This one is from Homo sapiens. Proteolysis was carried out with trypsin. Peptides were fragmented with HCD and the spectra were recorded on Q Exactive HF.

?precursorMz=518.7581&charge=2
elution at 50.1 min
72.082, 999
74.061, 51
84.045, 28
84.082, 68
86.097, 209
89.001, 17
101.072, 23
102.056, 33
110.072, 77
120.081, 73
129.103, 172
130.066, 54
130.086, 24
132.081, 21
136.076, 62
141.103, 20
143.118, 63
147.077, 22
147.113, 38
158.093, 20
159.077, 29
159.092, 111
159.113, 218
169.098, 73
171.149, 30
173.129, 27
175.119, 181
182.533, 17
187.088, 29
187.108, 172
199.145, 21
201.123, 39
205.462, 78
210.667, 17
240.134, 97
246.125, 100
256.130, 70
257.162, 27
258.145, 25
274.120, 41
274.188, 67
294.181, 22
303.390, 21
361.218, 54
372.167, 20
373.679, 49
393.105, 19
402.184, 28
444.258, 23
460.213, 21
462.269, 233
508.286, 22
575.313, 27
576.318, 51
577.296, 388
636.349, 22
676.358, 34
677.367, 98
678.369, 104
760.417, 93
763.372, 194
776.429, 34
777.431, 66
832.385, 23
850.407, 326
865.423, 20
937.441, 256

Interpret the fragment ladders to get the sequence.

Taking the precursor at m/z 518.7581 with its charge of 2+, we get a neutral mass of 1035.502 Da.

y-ion series, C-terminus onward, starting at 19.018 (water plus a proton):
y1 175.119: +156.101 = R
y2 274.188: +99.069 = V
y3 361.218: +87.030 = S
y4 462.269: +101.051 = T
y5 577.296: +115.027 = D
y6 763.372: +186.076 = W
y7 850.407: +87.035 = S
y8 937.441: +87.034 = S
Mass difference, last y ion to MH+: 99.07 = V

Peptide: VSSWDTSVR | calculated mass: 1035.499 Da.

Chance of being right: 99%
Ion assignments:
  72.082 imm(V)
  577.296 y5
  850.407 y7
  937.441 y8
  462.269 y4
  159.113 a2
  763.372 y6
  175.119 y1
  187.108 b2
  159.092 imm(W)
  246.125 SW-CO internal
  169.098 b2-H2O
  256.130 b3-H2O
  274.188 y2
  361.218 y3
  74.061 imm(T)
  373.679 y6-NH3 2+
  274.120 SW internal
  257.162 y2-NH3
  444.258 y4-H2O
  158.093 y1-NH3